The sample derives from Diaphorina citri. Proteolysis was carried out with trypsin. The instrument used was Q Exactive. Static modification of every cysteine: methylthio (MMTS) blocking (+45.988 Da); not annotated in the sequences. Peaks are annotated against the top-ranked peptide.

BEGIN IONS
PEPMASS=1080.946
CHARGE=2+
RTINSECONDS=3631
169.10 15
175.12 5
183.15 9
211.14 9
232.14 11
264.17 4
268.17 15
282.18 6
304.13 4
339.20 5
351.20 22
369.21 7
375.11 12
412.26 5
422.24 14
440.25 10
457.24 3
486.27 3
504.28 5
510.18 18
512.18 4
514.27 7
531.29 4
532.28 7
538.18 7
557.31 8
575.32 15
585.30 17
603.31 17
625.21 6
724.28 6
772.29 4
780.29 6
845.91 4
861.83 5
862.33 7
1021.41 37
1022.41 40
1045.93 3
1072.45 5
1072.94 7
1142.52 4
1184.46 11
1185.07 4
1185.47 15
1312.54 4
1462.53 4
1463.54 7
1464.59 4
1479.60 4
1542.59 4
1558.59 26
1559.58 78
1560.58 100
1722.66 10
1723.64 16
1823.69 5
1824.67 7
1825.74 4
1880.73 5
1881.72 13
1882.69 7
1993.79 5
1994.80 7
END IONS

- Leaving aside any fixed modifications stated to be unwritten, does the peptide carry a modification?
  The answer is no.

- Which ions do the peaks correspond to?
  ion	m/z
y1+	175.12
y2+	232.14
y4+	510.18
y5+	625.21
y6+	724.28
y9+	1021.41
y10+	1184.46
y11+	1312.54
y13+	1558.59
b2+	169.10
b3+	282.18
b4+	339.20
b5+	440.25
b6+	603.31
b3-H2O+	264.17
b5-H2O+	422.24
b6-H2O+	585.30
a5+	412.26
a6+	575.32
precursor-NH3++	1072.45
PLG internal	268.17
PLGT internal	369.21
PCQ internal	375.11
PLGTY internal	532.28
YPCQ internal	538.18
y9+ isotope	1022.41
precursor-NH3++ isotope	1072.94
y10+ isotope	1185.47

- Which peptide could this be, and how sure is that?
  APLGTYPCQYPAEVDCEGR [99%]

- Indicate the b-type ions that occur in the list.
  b2, b3, b4, b5 and b6.

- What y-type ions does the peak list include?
  y1, y2, y4, y5, y6, y9, y10, y11 and y13.

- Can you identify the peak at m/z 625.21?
  m/z 625.21 = y5+; the last 5 residues (DCEGR), charge 1+.

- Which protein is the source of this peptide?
  Protein obstructor-E (LOC103513734, A0A3Q0J6E6), residues 57 to 75.